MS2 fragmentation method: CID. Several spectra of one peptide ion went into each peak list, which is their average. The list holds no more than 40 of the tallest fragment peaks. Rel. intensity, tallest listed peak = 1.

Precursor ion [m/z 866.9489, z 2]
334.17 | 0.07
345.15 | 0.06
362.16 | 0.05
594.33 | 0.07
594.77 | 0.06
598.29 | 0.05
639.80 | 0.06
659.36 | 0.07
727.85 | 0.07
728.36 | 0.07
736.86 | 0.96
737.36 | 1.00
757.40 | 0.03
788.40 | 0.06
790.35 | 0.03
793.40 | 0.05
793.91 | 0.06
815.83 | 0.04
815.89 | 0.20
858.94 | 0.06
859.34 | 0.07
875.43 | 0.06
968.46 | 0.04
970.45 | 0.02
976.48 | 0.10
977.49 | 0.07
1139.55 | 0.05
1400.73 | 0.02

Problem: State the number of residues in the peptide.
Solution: It contains 15 residues.

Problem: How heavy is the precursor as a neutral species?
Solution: That works out to 1731.883 Da: (m/z − 1.00728) × 2.

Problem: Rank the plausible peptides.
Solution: FIPVHYTSENVLEGK - 0.99

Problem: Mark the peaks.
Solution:
m/z 594.33: b5
m/z 594.77: b10++
m/z 598.29: int(PVHYT)
m/z 659.36: y6
m/z 727.85: y13-H2O++
m/z 728.36: y13-NH3++
m/z 736.86: y13++
m/z 737.36: y13++ 13C
m/z 757.40: b6
m/z 788.40: y7
m/z 793.40: y14++
m/z 793.91: y14++ 13C
m/z 875.43: y8
m/z 976.48: y9
m/z 977.49: y9 13C
m/z 1139.55: y10
m/z 1400.73: b12

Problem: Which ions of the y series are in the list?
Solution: y6, y7, y8, y9, y10, y13 and y14.

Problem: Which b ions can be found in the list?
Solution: b5, b6, b10 and b12.